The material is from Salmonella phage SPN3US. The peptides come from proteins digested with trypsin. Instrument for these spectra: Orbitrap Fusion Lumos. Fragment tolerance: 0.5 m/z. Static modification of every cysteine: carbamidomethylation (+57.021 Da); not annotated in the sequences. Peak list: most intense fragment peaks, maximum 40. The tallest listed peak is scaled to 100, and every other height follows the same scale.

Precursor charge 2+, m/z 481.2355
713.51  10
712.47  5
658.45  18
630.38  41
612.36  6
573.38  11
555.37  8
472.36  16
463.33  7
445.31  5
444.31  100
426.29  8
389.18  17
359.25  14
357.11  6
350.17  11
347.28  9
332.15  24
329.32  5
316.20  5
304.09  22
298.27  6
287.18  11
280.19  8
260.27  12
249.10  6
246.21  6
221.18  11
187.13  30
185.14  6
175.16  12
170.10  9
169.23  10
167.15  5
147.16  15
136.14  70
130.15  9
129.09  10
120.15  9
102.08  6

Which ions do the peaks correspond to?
{"y1": 147.16, "y2": 260.27, "y3": 347.28, "y4": 444.31, "y5": 573.38, "y5++": 287.18, "y6": 630.38, "b2": 169.23, "b3": 332.15, "b4": 389.18, "y1-H2O": 129.09, "y3-H2O": 329.32, "y4-H2O": 426.29, "y5-H2O": 555.37, "y6-H2O": 612.36, "a3": 304.09, "precursor-H2O++": 472.36, "Y immonium": 136.14, "y4 13C": 445.31}

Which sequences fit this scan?
[-17.0265]-QGYGEPSLK
Certainty: almost certain
Next best: none close

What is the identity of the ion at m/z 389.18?
Peak m/z 389.18 -> b4: the first 4 residues (QGYG), charge 1+.